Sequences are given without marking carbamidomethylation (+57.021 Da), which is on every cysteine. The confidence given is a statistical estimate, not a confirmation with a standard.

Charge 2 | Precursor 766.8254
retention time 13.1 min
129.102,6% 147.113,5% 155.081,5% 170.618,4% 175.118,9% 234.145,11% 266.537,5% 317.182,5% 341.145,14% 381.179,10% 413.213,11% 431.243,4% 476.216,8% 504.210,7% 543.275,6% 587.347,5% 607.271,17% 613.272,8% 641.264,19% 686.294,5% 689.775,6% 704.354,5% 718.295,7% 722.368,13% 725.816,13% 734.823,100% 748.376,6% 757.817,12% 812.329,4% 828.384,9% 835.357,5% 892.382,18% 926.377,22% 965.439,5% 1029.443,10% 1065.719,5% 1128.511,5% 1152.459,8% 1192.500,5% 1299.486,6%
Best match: PGGEYHGNNPEM(+15.99)SK, probability 99%
PTMs: oxidation on M12
Elemental formula: C63H93N19O24S
Calculated monoisotopic mass: 1531.6362 Da
Precursor error: +0.1 ppm
Matched intensity: 79%
Bonds covered: 11 of 13
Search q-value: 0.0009
From protein: glutamate synthase (ferredoxin) (AXG93_3217s1470, A0A176VWF3)
Location: 922-935
Protein's organism: Marchantia polymorpha
Measured neutral mass: 1531.636 Da
Residues the ladder does not order: G3-E4, P10-E11
Fragment matches:
y1-18 129.10
y1 147.11
b2 155.08
y2 234.15
y3-64 317.18
b4 341.15
y3 381.18
a5 476.22
b5 504.21
y5-64 543.28
y5 607.27
a6 613.27
b6 641.26
y13-64(2+) 686.29
y13(2+) 718.30
precursor-64(2+) 734.82
precursor-18(2+) 757.82
b8 812.33
y8-64 828.38
y7 835.36
y8 892.38
b9 926.38
y9-64 965.44
y9 1029.44
b11 1152.46
y10 1192.50
b12 1299.49

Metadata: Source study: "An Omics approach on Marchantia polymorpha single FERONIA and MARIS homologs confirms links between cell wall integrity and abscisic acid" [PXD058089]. The sample was sourced from Marchantia polymorpha. The study compares Marchantia polymorpha knock-down mutants of the FERONIA homolog (Mpfer-1) and the MARIS homolog (Mpmri-1) with wild-type Tak-1 and Tak-2 by transcriptomics and proteomics. It asks how these cell wall integrity components regulate defense and abscisic acid responses. Proteolysis was carried out with trypsin. Precursors were fragmented using HCD; instrument: Q Exactive Plus.